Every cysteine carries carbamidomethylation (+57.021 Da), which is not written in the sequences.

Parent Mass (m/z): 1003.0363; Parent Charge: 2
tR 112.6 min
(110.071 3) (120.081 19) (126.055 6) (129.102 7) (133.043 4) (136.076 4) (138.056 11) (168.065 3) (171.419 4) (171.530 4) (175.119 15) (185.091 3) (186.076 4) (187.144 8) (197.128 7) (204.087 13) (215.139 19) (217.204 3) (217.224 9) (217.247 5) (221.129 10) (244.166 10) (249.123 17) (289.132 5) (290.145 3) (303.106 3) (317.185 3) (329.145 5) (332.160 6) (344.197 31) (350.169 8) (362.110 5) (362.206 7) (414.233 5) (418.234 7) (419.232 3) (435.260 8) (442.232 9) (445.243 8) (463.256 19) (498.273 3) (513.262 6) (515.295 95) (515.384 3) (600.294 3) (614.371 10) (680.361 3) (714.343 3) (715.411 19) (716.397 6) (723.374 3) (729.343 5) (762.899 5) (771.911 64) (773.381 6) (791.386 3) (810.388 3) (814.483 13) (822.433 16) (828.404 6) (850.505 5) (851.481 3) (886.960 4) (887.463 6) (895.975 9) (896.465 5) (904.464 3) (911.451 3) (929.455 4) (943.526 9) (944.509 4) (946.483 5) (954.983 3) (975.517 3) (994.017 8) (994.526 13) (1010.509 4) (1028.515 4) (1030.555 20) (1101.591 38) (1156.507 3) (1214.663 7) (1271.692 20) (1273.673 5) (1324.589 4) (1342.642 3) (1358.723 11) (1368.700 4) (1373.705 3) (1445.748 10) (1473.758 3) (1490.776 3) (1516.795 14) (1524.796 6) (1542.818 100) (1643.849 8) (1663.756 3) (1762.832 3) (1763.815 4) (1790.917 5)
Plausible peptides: {"ITFTPSSGIASEVTVPKDR": "99%"}
Elemental formula: C88H145N23O30
Mass error: +2.6 ppm
Share of listed intensity explained: 76%
Taxon: Homo sapiens
Neutral mass: 2004.058 Da
Identified fragments: y1 at 175.119; y2 at 290.145; y3 at 418.234; y4 at 515.295; y5 at 614.371; y6 at 715.411; y7 at 814.483; y8 at 943.526; y9 at 1030.555; y10 at 1101.591; y11 at 1214.663; y12 at 1271.692; y13 at 1358.723; y14 at 1445.748; y14^2+ at 723.374; y15 at 1542.818; y15^2+ at 771.911; y16 at 1643.849; y16^2+ at 822.433; y17 at 1790.917; y17^2+ at 895.975; y18^2+ at 946.483; b2 at 215.139; b3 at 362.206; b4 at 463.256; b8 at 791.386; b9 at 904.464; b10 at 975.517; b15 at 1490.776; y4-NH3 at 498.273; y15-H2O at 1524.796; y15-H2O^2+ at 762.899; y17-H2O^2+ at 886.960; y17-NH3^2+ at 887.463; b2-H2O at 197.128; b3-H2O at 344.197; b4-H2O at 445.243; b8-H2O at 773.381; b14-H2O at 1373.705; a2 at 187.144; a4 at 435.260; precursor-H2O^2+ at 994.017; precursor-NH3^2+ at 994.526; internal-PS at 185.091; internal-TF-CO at 221.129; internal-TF at 249.123; internal-PSSG at 329.145; internal-TFT-H2O at 332.160; internal-TFT at 350.169; internal-PSSGI at 442.232; F immonium at 120.081

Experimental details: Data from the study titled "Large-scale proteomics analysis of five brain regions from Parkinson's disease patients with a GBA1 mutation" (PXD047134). The sample under study is from Homo sapiens. The sample: material: brain tissue; clinical group: idiopathic Parkinson's disease. Digestion of the proteins employed trypsin. Instrument: Q Exactive HF, HCD.